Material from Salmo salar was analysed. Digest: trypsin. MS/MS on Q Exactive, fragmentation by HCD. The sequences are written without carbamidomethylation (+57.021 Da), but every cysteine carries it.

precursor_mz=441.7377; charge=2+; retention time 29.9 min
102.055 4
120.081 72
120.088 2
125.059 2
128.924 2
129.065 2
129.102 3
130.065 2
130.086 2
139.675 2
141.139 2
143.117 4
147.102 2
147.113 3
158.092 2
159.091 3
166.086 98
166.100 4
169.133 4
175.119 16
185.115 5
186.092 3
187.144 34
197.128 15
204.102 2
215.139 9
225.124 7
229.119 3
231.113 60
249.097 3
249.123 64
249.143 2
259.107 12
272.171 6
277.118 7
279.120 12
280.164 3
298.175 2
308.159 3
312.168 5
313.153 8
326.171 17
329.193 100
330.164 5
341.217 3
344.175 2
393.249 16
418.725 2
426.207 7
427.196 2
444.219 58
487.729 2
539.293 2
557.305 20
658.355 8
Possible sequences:
#1 [Gln->pyro-Glu]-QLTLDGPR - 99%
PTMs: cyclisation to pyroglutamate on the N-terminus; Mass error: +0.2 ppm; Bonds covered: 6 of 7; Protein: C4b-binding protein alpha chain-like isoform X1 (LOC106612146, A0ABM3FA09); Protein positions: 181-188; Taxon: Salmo salar; Measured neutral mass: 881.461 Da
Explained peaks: y1-NH3 = 158.092, y1 = 175.119, a2 = 197.128, b2 = 225.124, y2 = 272.171, a3 = 298.175, b3-H2O = 308.159, y3-NH3 = 312.168, b3 = 326.171, y3 = 329.193, internal-TLD = 330.164, y4-H2O = 426.207, y4-NH3 = 427.196, y4 = 444.219, y5-H2O = 539.293, y5 = 557.305, y6 = 658.355